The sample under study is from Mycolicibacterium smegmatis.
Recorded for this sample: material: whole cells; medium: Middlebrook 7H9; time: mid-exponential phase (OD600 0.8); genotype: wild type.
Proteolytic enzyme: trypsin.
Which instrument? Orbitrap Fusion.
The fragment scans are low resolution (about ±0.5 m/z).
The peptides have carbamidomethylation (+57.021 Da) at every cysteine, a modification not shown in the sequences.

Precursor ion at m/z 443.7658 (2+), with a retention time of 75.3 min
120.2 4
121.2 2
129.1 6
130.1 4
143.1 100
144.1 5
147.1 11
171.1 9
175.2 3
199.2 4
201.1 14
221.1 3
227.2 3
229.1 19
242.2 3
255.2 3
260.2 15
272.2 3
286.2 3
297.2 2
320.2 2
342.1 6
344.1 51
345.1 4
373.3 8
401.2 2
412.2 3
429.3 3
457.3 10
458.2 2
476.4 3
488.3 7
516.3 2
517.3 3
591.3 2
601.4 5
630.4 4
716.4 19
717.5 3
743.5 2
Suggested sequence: GIDLDLLK, 99%
Error: -0.1 ppm
Share of listed intensity explained: 53%
Bond coverage: 6 of 7
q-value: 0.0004
Source protein: Glutamate dehydrogenase (MSMEI_5292, I7GFB9)
Location: 275-282
Organism: Mycolicibacterium smegmatis
What each peak is:
ion	m/z
a2	143.1
y6	716.4
y2	260.2
y1	147.1
b2	171.1
y3	373.3
y4	488.3
y1-H2O	129.1
y5	601.4
b3	286.2
y6 13C	717.5
y2-H2O	242.2